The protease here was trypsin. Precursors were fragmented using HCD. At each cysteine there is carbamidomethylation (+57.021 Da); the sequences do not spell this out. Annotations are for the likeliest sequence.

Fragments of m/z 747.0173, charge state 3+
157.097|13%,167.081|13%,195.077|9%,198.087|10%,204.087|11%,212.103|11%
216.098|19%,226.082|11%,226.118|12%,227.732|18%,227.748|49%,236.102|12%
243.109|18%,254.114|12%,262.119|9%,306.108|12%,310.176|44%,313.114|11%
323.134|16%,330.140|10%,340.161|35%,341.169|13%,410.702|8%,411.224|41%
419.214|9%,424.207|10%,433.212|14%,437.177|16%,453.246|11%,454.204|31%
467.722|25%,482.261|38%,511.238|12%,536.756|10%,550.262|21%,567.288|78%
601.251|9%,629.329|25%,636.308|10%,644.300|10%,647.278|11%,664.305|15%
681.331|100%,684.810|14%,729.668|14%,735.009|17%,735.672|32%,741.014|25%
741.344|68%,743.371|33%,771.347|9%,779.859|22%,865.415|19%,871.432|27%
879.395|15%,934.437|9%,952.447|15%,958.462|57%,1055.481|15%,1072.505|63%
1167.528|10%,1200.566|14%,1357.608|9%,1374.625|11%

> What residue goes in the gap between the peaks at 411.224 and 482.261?
A difference of 71.037 is observed; it matches alanine (A), residue mass 71.037.

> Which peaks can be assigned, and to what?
{"b2-NH3": 195.077, "int(SQ-H2O)": 198.087, "b2": 212.103, "int(SQ)": 216.098, "int(PQ)": 226.118, "int(QN)": 243.109, "int(NF)": 262.119, "y2": 310.176, "b3-NH3": 323.134, "int(SQN)": 330.140, "b3": 340.161, "y3": 411.224, "b4-NH3": 437.177, "int(PQNI)": 453.246, "b4": 454.204, "y4": 482.261, "y9^2": 536.756, "b5-NH3": 550.262, "b5": 567.288, "y5": 629.329, "y11^2": 644.300, "b6-NH3": 664.305, "b6": 681.331, "prec-H2O^3": 741.014, "prec-NH3^3": 741.344, "y6": 743.371, "y14-NH3^2": 771.347, "y14^2": 779.859, "b8": 865.415, "y7": 871.432, "b9-H2O": 934.437, "b9": 952.447, "y8": 958.462, "y9-NH3": 1055.481, "y9": 1072.505, "b11": 1167.528, "y10": 1200.566, "y12-NH3": 1357.608, "y12": 1374.625}

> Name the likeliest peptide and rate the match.
NPQNINPSSSQNSQNFATYK (fairly confident, 90%); else PNQNINPSSSQNSQNFATYK (doubtful, 5%)

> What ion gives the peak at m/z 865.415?
You are looking at b8 at m/z 865.415, which corresponds to the first 8 residues (NPQNINPS), charge 1+.

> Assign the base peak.
You are looking at b6 at m/z 681.331, which corresponds to the first 6 residues (NPQNIN), charge 1+.

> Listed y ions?
y2, y3, y4, y5, y6, y7, y8, y9, y10, y11, y12 and y14.